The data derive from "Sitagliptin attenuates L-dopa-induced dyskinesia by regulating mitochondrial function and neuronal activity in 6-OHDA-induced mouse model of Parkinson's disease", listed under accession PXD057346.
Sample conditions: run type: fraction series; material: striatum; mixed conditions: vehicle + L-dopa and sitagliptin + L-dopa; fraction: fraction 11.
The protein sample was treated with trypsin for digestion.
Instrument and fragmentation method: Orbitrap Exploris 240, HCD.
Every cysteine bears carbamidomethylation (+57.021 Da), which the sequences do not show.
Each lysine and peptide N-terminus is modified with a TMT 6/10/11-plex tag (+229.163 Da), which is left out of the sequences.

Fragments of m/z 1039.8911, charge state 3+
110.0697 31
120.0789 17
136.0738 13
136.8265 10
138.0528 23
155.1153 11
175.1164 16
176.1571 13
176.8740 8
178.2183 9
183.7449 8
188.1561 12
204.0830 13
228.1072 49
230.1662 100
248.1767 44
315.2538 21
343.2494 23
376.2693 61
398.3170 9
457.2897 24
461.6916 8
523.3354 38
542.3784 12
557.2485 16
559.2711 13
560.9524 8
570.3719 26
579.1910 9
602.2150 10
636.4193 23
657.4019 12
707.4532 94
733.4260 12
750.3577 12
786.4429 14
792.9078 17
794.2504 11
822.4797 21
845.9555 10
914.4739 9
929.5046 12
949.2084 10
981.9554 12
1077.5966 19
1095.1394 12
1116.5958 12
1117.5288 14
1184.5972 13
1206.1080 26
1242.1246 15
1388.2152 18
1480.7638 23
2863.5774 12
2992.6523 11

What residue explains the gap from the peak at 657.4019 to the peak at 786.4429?
Gap of 129.0410 observed, consistent with residue mass 129.0426 for glutamate (E).

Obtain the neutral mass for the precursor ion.
Applying (m/z − 1.00728) × 3 yields 3116.651 Da.

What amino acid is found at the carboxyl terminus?
K (lysine).

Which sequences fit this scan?
INISEGNCPERIITLTGPTN(+0.98)AIFK
Chance of being right: 99%

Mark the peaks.
ion	m/z
y1 +K	376.2693
y2 +F	523.3354
y3 +I	636.4193
y4 +A	707.4532
y5 +N(+0.98)	822.4797
y8 +GPT	1077.5966
y23++	1388.2152
b1 +I	343.2494
b2 +N	457.2897
b3 +I	570.3719
b4 +S	657.4019
b5 +E	786.4429
b8 +GNC	1117.5288
b11++ +PER	750.3577
b20++	1206.1080
a1	315.2538
a3	542.3784
imm F	120.0789
whole tag	230.1662

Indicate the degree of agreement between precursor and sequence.
Taking 1039.9055 as the calculated m/z, the error equals -13.8 ppm.

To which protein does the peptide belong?
Poly(rC)-binding protein 1 (Pcbp1, P60335), residues 47 to 70.

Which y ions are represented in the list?
y1, y2, y3, y4, y5, y8 and y23.